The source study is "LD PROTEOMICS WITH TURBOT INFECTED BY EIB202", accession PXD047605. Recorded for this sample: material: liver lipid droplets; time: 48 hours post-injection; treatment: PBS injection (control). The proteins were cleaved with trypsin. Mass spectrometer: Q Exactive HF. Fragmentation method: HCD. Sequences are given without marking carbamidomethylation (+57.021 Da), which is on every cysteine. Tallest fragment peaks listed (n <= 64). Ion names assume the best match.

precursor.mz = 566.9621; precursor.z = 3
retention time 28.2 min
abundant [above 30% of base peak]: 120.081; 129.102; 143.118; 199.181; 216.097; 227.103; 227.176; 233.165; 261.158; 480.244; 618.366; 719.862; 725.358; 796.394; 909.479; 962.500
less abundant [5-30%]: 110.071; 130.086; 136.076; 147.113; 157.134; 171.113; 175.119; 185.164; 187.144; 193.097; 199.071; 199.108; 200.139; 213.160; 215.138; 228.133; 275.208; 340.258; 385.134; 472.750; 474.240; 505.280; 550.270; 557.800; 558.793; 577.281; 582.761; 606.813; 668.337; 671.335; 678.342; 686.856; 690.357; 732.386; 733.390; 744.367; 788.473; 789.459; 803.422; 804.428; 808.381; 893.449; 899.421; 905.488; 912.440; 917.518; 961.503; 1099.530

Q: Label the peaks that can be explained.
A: 147.113 y1 +K, 275.208 y2 +K, 899.421 y8, 1099.530 y10 +TV, 550.270 y10 2+, 606.813 y11 2+ +I, 671.335 y12 2+ +E, 719.862 y13 2+ +P, 480.244 y13 3+, 261.158 b2 +FL, 129.102 y1-H2O, 130.086 y1-NH3, 233.165 a2, 228.133 internal-VGA, 110.071 Imm-H, 120.081 Imm-F

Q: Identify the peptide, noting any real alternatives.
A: FLPEITVGAHEDDKK - secure